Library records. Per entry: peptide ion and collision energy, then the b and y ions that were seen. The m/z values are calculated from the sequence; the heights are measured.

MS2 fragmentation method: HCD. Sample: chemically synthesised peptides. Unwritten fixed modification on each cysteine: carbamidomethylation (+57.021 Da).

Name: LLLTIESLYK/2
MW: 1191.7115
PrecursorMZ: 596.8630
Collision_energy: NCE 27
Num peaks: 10
147.113 16 y1
227.175 94 b2
340.259 11 b3
483.779 6 y8++
540.321 6 y9++
639.335 21 y5
752.419 33 y6
853.467 63 y7
966.551 100 y8
1079.635 12 y9

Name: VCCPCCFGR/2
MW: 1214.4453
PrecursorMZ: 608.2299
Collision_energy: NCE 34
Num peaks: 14
175.119 6 y1
232.140 6 y2
260.106 23 b2
350.139 1 y5++
379.209 5 y3
398.665 13 y6++
420.137 3 b3
478.680 5 y7++
539.240 10 y4
558.696 1 y8++
699.270 14 y5
796.323 100 y6
956.354 49 y7
1116.384 7 y8

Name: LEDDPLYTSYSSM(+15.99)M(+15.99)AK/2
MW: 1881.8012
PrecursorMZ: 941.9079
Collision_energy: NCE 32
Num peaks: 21
147.113 6 y1
218.150 4 y2
243.134 73 b2
358.161 28 b3
365.185 24 y3
473.188 47 b4
512.221 13 y4
570.241 31 b5
599.253 23 y5
683.325 26 b6
686.285 39 y6
705.818 19 y12++
846.388 20 b7
849.348 29 y7
936.380 57 y8
947.436 7 b8
1037.428 100 y9
1200.491 64 y10
1313.575 11 y11
1410.628 32 y12
1640.682 4 y14

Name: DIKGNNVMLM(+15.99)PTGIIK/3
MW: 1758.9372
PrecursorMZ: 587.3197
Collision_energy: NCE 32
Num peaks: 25
147.113 11 y1
187.144 2 y3++
229.118 6 b2
260.197 9 y2
314.705 7 y6++
321.664 8 b6++
371.198 16 b7++
373.281 2 y3
388.223 7 y7++
430.302 8 y4
436.718 4 b8++
444.765 3 y8++
493.260 2 b9++
510.285 2 y9++
528.278 5 b5
628.403 100 y6
642.321 61 b6
741.389 28 b7
766.420 1 y14++
775.438 32 y7
872.429 17 b8
888.522 29 y8
985.514 5 b9
1019.563 16 y9
1132.549 1 b10

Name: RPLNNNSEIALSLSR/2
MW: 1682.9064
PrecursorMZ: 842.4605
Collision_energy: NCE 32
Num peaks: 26
175.119 87 y1
254.161 10 b2
262.151 16 y2
462.267 16 y4
463.228 25 b8++
519.770 28 b9++
555.289 61 b10++
595.331 10 b5
611.831 13 b11++
655.347 16 b12++
755.405 16 b14++
759.472 56 y7
764.410 36 y14++
888.515 14 y8
925.449 83 b8
975.547 16 y9
1038.533 42 b9
1089.590 10 y10
1109.570 65 b10
1222.654 36 b11
1309.686 26 b12
1317.676 12 y12
1422.770 12 b13
1430.760 10 y13
1509.802 38 b14
1527.812 100 y14

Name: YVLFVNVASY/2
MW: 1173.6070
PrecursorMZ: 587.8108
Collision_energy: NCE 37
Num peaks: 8
182.081 100 y1
263.139 53 b2
269.113 58 y2
340.150 3 y3
376.223 23 b3
523.292 13 b4
622.360 4 b5
736.403 13 b6

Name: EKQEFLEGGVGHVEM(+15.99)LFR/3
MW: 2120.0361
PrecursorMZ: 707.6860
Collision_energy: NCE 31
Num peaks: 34
175.119 50 y1
258.145 36 b2
322.187 24 y2
386.203 66 b3
435.271 15 y3
474.242 47 y7++
502.753 46 y8++
515.246 13 b4
552.287 12 y9++
580.798 24 y10++
582.307 21 y4
609.308 100 y11++
656.320 14 b12++
662.314 7 b5
673.830 74 y12++
705.854 3 b13++
711.349 73 y5
730.372 95 y13++
770.376 4 b14++
775.398 7 b6
803.906 76 y14++
810.418 69 y6
868.427 66 y15++
904.441 5 b7
932.457 44 y16++
947.477 26 y7
1004.498 63 y8
1018.484 6 b9
1103.567 8 y9
1160.588 10 y10
1174.574 7 b11
1217.609 30 y11
1346.652 20 y12
1459.736 5 y13

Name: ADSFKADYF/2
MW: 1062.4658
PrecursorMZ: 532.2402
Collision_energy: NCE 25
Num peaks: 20
166.086 100 y1
187.071 43 b2
274.103 8 b3
329.150 15 y2
368.169 1 b7++
395.692 1 y6++
421.172 2 b4
439.208 5 y7++
444.177 1 y3
449.701 1 b8++
496.722 1 y8++
515.214 1 y4
549.267 9 b5
620.304 3 b6
643.309 15 y5
735.331 21 b7
790.377 12 y6
877.409 43 y7
898.394 38 b8
992.436 8 y8

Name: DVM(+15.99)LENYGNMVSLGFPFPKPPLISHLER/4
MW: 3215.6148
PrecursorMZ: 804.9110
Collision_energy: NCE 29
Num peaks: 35
175.119 9 y1
215.103 13 b2
321.172 2 y5++
362.138 63 b3
417.246 2 y3
429.591 2 y11+++
475.222 17 b4
510.965 14 y13+++
531.309 41 y9++
554.305 2 y4
559.987 5 y14+++
595.356 3 y10++
604.265 16 b5
616.689 3 y16+++
641.337 9 y5
643.883 28 y11++
717.417 6 y12++
718.308 7 b6
754.421 4 y6
765.943 86 y13++
833.779 4 y22+++
839.477 19 y14++
867.988 71 y15++
881.371 15 b7
924.530 22 y16++
964.557 6 y8
968.046 100 y17++
1017.580 29 y18++
1052.435 11 b9
1061.610 35 y9
1083.101 7 y19++
1168.633 9 y21++
1183.476 11 b10
1286.758 12 y11
1530.879 4 y13

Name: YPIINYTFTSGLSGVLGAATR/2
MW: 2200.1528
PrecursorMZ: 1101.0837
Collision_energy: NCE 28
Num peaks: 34
175.119 13 y1
261.123 48 b2
276.167 11 y2
347.204 25 y3
374.207 87 b3
418.241 11 y4
475.262 48 y5
487.292 60 b4
588.346 49 y6
601.334 59 b5
687.415 9 y7
744.436 34 y8
764.398 50 b6
831.468 71 y9
865.445 23 b7
914.484 9 y18++
944.552 17 y10
971.026 3 y19++
1001.574 72 y11
1012.514 14 b8
1019.552 31 y20++
1088.606 78 y12
1113.562 13 b9
1189.654 94 y13
1200.594 7 b10
1257.615 6 b11
1336.722 75 y14
1370.699 10 b12
1437.770 100 y15
1457.731 3 b13
1600.833 35 y16
1714.876 42 y17
1726.905 3 b16
1827.960 13 y18

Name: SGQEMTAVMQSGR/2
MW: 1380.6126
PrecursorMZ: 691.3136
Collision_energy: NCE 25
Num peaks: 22
145.061 6 b2
175.119 2 y1
232.140 8 y2
273.119 21 b3
319.172 20 y3
402.162 31 b4
447.231 24 y4
533.202 20 b5
578.271 73 y5
619.287 10 y11++
634.250 12 b6
647.798 2 y12++
677.340 57 y6
705.287 13 b7
748.377 60 y7
804.356 16 b8
849.425 100 y8
935.396 7 b9
980.465 56 y9
1063.455 4 b10
1109.508 38 y10
1150.487 1 b11

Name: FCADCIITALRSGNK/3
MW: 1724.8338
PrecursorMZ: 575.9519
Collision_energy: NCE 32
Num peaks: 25
147.113 11 y1
261.156 3 y2
308.106 39 b2
318.177 2 y3
337.701 1 y6++
373.219 2 y7++
379.143 4 b3
405.209 7 y4
423.743 10 y8++
480.285 15 y9++
494.170 6 b4
536.827 8 y10++
561.310 14 y5
616.843 28 y11++
654.201 9 b5
674.356 42 y12++
709.875 100 y13++
745.432 32 y7
767.285 7 b6
789.890 46 y14++
846.479 100 y8
959.563 65 y9
1072.647 12 y10
1232.678 3 y11
1347.705 1 y12

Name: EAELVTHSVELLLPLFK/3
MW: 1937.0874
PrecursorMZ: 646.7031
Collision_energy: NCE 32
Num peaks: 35
147.113 6 y1
201.087 13 b2
252.663 3 y4++
294.181 27 y2
309.205 1 y5++
330.130 8 b3
365.747 1 y6++
407.265 5 y3
422.289 1 y7++
434.214 1 b8++
443.214 2 b4
483.748 1 b9++
504.318 100 y4
548.269 2 b10++
604.812 1 b11++
617.402 36 y5
648.390 16 y11++
698.914 15 y12++
730.486 26 y6
748.448 13 y13++
766.422 6 b14++
804.990 10 y14++
843.570 16 y7
867.421 2 b8
869.511 9 y15++
905.030 2 y16++
966.489 2 b9
972.613 16 y8
1071.681 5 y9
1095.532 8 b10
1158.713 13 y10
1208.616 4 b11
1295.772 2 y11
1321.700 1 b12
1396.820 1 y12

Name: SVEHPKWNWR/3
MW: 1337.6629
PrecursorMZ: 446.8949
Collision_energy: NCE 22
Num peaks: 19
175.119 1 y1
187.108 18 b2
316.150 1 b3
331.164 1 y4++
339.682 1 b6++
361.198 1 y2
395.211 1 y5++
432.722 1 b7++
443.738 27 y6++
453.209 4 b4
475.241 3 y3
512.267 17 y7++
550.262 1 b5
576.789 100 y8++
626.323 10 y9++
661.320 5 y4
678.357 1 b6
789.415 1 y5
886.468 12 y6